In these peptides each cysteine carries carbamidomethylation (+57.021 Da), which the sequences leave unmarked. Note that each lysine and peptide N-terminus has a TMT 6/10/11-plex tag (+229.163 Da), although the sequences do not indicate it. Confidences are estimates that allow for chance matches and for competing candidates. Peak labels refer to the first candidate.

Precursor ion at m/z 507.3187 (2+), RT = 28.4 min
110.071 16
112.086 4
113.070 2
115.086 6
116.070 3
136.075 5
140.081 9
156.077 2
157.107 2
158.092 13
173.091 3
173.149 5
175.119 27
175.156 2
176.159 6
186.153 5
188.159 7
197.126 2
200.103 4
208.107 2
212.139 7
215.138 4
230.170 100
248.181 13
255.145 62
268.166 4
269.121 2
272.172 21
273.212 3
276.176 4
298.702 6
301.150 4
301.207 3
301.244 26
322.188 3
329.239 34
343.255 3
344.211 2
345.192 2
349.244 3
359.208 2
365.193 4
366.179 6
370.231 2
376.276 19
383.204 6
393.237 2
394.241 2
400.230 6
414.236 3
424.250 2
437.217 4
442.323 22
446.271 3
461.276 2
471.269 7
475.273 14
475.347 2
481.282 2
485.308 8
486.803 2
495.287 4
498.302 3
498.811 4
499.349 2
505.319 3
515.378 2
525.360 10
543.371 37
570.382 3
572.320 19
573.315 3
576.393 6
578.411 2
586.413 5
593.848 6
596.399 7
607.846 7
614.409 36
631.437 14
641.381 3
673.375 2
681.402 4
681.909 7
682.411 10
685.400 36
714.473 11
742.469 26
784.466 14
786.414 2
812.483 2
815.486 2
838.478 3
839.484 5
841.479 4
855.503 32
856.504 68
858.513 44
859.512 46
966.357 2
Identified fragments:
m/z 175.119: y1
m/z 272.172: y2
m/z 400.230: y3
m/z 471.269: y4
m/z 572.320: y5
m/z 685.400: y6
m/z 329.239: b1
m/z 442.323: b2
m/z 543.371: b3
m/z 614.409: b4
m/z 742.469: b5
m/z 157.107: y1-H2O
m/z 158.092: y1-NH3
m/z 255.145: y2-NH3
m/z 383.204: y3-NH3
m/z 525.360: b3-H2O
m/z 596.399: b4-H2O
m/z 301.244: a1
m/z 515.378: a3
m/z 586.413: a4
m/z 714.473: a5
m/z 498.811: p-NH3++
m/z 301.150: int TAQ
m/z 414.236: int LTAQ
m/z 112.086: imm R-NH3
m/z 230.170: whole tag
ID: VLTAQPR
Probability: 99%
Molecular formula: C42[13C]4H81N12[15N]O12
Matched intensity: 50%
Cleavages seen: 6 of 6
Peptide ends: one end was not made by the enzyme
Residues the ladder does not order: none

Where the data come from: The study's record names Homo sapiens and Mus musculus. The sample: method: TMT isobaric labelling, high pH reversed-phase fractionation, nanoLC-MS/MS DDA; fraction: fraction 11. The digest was prepared with trypsin. Fragmentation was carried out by HCD.